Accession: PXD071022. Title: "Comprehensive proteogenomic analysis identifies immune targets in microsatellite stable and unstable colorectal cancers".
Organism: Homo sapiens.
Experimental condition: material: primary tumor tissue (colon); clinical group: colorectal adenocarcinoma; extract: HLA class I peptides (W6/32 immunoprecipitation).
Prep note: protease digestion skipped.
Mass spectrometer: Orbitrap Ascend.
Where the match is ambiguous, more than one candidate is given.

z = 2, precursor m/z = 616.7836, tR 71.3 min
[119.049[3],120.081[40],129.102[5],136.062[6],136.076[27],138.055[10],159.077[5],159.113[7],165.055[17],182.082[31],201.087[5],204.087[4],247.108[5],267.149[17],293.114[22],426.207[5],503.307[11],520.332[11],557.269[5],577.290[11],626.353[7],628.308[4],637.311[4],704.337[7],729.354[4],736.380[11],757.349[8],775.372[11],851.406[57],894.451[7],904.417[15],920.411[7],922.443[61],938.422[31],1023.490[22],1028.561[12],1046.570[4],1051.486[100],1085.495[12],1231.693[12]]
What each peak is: 1051.49 = b9, 922.44 = b8, 851.41 = b7, 120.08 = imm F, 938.42 = y8, 182.08 = y1, 136.08 = imm Y, 293.11 = y2-18, 1023.49 = a9, 267.15 = a2, 1085.50 = y9, 736.38 = b6, 894.45 = a8, 920.41 = y8-18, 426.21 = b7(2+), 201.09 = internal AE, 637.31 = b5
What it could be:
1. FFGREVDAEY (confidence 0.99)
Molecular formula: C57H77N13O18 | Monoisotopic mass: 1231.5510 Da | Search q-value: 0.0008 | Protein match: ADP-ribosylation factor GTPase-activating protein 2 (ARFGAP2, Q8N6H7) | Residues: 436-445 | Organism: Homo sapiens | Precursor neutral mass: 1231.553 Da | Order taken from the database: G3-E5